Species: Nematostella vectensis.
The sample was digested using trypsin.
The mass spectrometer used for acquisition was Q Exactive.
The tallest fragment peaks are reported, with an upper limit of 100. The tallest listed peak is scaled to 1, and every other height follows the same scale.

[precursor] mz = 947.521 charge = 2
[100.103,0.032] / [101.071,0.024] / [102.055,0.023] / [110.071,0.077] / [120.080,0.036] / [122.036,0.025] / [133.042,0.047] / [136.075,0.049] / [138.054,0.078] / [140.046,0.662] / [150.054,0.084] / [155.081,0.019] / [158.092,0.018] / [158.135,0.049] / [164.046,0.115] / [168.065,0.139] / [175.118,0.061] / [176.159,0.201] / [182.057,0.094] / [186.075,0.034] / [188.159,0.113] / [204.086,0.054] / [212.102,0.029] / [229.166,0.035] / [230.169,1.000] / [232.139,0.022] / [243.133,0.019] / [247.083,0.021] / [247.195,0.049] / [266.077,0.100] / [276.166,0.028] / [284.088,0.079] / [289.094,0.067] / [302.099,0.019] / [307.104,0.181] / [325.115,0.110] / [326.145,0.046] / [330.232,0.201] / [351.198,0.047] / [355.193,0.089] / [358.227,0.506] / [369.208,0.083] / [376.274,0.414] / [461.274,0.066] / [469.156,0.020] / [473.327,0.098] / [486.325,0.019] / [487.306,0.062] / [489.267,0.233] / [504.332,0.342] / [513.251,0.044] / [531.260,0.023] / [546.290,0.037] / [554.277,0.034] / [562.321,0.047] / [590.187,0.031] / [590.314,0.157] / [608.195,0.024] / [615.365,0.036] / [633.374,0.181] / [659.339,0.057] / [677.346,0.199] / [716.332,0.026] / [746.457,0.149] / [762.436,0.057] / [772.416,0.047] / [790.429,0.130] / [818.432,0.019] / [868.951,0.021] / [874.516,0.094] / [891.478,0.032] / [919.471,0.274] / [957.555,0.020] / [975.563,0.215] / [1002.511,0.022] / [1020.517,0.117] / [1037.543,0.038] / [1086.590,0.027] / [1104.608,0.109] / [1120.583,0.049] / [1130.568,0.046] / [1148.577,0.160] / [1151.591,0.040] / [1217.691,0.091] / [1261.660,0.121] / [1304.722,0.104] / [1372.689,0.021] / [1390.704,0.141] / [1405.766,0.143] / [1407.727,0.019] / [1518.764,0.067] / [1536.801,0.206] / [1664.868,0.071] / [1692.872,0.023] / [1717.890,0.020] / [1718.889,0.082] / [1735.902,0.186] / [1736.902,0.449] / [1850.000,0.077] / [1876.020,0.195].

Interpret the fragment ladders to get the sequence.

In neutral form, the 2+ precursor at m/z 947.521 has a mass of 1893.027 Da.

With water plus a proton (19.018) as the starting point, the y ladder from the C-terminus reads:
y1 376.274: +357.256 = K(+229.16)
y2 504.332: +128.058 = Q
y3 633.374: +129.042 = E
y4 746.457: +113.083 = L/I
y5 874.516: +128.059 = Q
y6 975.563: +101.047 = T
y7 1104.608: +129.045 = E
y8 1217.691: +113.083 = L/I
y9 1304.722: +87.031 = S
y10 1405.766: +101.044 = T
y11 1536.801: +131.035 = M
How far from the last y ion to MH+? 357.23 = Q with the terminal +229.16

The b series is read from the N-terminus and starts from a proton (1.007):
b1 358.227: +357.220 = Q with the terminal +229.16
b2 489.267: +131.040 = M
b3 590.314: +101.047 = T
b4 677.346: +87.032 = S
b5 790.429: +113.083 = L/I
b6 919.471: +129.042 = E
b7 1020.517: +101.046 = T
b8 1148.577: +128.060 = Q
b9 1261.660: +113.083 = L/I
b10 1390.704: +129.044 = E
b11 1518.764: +128.060 = Q
From the last b ion to the whole peptide (MH+, less water): 357.26 = K(+229.16)

Match: [+229.1629]-QMTSLETQLEQK[+229.1629], calculated mass 1893.028 Da. These steps cannot tell L from I.

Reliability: very strong
Fragment annotation:
101.071: imm. Q
102.055: imm. E
230.169: intact tag
243.133: int(LE)
330.232: a1+
358.227: b1+
376.274: y1+
461.274: a2+
486.325: y2-H2O+
487.306: y2-NH3+
489.267: b2+
504.332: y2+
562.321: a3+
590.314: b3+
615.365: y3-H2O+
633.374: y3+
659.339: b4-H2O+
677.346: b4+
746.457: y4+
762.436: a5+
772.416: b5-H2O+
790.429: b5+
874.516: y5+
891.478: a6+
919.471: b6+
957.555: y6-H2O+
975.563: y6+
1002.511: b7-H2O+
1020.517: b7+
1086.590: y7-H2O+
1104.608: y7+
1120.583: a8+
1130.568: b8-H2O+
1148.577: b8+
1217.691: y8+
1261.660: b9+
1304.722: y9+
1372.689: b10-H2O+
1390.704: b10+
1405.766: y10+
1518.764: b11+
1536.801: y11+